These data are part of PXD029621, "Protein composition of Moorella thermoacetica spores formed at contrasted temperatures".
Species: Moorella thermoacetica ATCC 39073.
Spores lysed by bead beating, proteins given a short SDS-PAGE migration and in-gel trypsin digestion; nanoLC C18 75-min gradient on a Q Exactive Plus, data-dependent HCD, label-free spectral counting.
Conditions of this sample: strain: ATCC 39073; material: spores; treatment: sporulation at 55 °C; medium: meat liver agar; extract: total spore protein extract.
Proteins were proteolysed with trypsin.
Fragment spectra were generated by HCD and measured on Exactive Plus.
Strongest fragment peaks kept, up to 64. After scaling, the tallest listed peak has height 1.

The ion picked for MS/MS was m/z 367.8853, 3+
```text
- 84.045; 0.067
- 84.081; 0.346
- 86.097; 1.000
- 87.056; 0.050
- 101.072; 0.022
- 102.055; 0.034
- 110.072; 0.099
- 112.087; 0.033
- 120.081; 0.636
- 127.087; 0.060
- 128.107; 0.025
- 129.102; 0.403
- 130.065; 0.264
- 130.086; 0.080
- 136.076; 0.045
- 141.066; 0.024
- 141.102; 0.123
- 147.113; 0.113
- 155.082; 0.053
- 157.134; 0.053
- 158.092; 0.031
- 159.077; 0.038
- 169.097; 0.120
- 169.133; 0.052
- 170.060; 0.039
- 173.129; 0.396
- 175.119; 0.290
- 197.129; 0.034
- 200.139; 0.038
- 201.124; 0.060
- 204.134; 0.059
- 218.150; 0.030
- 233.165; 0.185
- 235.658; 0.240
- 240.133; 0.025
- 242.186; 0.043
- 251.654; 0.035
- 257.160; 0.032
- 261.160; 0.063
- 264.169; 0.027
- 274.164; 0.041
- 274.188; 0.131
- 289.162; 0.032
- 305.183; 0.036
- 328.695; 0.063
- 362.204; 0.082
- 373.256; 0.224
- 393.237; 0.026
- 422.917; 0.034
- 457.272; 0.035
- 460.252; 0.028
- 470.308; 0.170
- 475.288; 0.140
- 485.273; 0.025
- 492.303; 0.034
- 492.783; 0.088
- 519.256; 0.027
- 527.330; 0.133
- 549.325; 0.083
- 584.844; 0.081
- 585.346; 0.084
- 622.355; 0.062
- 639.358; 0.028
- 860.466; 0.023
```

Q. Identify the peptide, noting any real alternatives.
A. IKDAFGPVVR
P(correct): 0.99

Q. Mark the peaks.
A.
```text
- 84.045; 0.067 ?
- 84.081; 0.346 Imm-K-NH3
- 86.097; 1.000 Imm-L/I
- 87.056; 0.050 ?
- 101.072; 0.022 ?
- 102.055; 0.034 ?
- 110.072; 0.099 ?
- 112.087; 0.033 Imm-R-NH3
- 120.081; 0.636 Imm-F
- 127.087; 0.060 internal GP-CO
- 128.107; 0.025 ?
- 129.102; 0.403 ?
- 130.065; 0.264 ?
- 130.086; 0.080 ?
- 136.076; 0.045 ?
- 141.066; 0.024 ?
- 141.102; 0.123 ?
- 147.113; 0.113 ?
- 155.082; 0.053 internal GP
- 157.134; 0.053 ?
- 158.092; 0.031 y1-NH3
- 159.077; 0.038 ?
- 169.097; 0.120 ?
- 169.133; 0.052 internal PV-CO
- 170.060; 0.039 ?
- 173.129; 0.396 ?
- 175.119; 0.290 y1
- 197.129; 0.034 internal PV
- 200.139; 0.038 ?
- 201.124; 0.060 ?
- 204.134; 0.059 ?
- 218.150; 0.030 ?
- 233.165; 0.185 ?
- 235.658; 0.240 y4++
- 240.133; 0.025 ?
- 242.186; 0.043 b2
- 251.654; 0.035 ?
- 257.160; 0.032 y2-NH3
- 261.160; 0.063 ?
- 264.169; 0.027 y5++
- 274.164; 0.041 ?
- 274.188; 0.131 y2
- 289.162; 0.032 ?
- 305.183; 0.036 ?
- 328.695; 0.063 ?
- 362.204; 0.082 ?
- 373.256; 0.224 y3
- 393.237; 0.026 ?
- 422.917; 0.034 ?
- 457.272; 0.035 ?
- 460.252; 0.028 ?
- 470.308; 0.170 y4
- 475.288; 0.140 ?
- 485.273; 0.025 ?
- 492.303; 0.034 ?
- 492.783; 0.088 ?
- 519.256; 0.027 ?
- 527.330; 0.133 y5
- 549.325; 0.083 ?
- 584.844; 0.081 ?
- 585.346; 0.084 ?
- 622.355; 0.062 ?
- 639.358; 0.028 ?
- 860.466; 0.023 y8
```
Likely co-fragmented peptide: LFIGTGK (2+, m/z 368.22): y1 147.113, y2 204.134, b2 261.160, y3 305.183, y4 362.204, y5 475.288, y6 622.355